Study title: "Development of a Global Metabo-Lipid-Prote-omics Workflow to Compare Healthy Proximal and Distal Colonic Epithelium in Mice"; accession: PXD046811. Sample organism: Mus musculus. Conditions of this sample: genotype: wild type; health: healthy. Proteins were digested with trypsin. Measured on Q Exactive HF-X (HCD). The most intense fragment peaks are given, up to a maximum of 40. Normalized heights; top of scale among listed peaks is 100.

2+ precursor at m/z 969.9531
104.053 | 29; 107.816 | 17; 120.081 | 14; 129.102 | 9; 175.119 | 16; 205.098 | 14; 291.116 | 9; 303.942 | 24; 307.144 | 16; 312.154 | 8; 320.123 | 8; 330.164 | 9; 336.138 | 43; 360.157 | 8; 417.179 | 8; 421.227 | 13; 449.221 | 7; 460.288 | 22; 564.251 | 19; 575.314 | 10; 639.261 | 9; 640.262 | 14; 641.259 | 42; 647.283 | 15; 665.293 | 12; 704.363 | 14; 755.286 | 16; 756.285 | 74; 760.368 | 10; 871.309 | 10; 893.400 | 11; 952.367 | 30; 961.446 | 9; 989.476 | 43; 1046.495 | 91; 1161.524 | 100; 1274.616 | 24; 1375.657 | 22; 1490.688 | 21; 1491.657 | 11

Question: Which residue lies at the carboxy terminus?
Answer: It is arginine (R).

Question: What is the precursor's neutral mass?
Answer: A neutral mass of 1937.892 Da follows from (m/z − 1.00728) × 2.

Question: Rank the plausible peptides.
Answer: FGMLDTIDGPGMEDTALR, very high

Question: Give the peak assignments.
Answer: 175.119 [y1+], 460.288 [y4+], 575.314 [y5+], 704.363 [y6+], 989.476 [y9+], 1046.495 [y10+], 1161.524 [y11+], 1274.616 [y12+], 1375.657 [y13+], 1490.688 [y14+], 205.098 [b2+], 336.138 [b3+], 449.221 [b4+], 564.251 [b5+], 665.293 [b6+], 893.400 [b8+], 647.283 [b6-H2O+], 760.368 [b7-H2O+], 421.227 [a4+], 961.446 [p-NH3++], 360.157 [internal-MLD], 417.179 [internal-GMLD], 104.053 [immonium M], 120.081 [immonium F]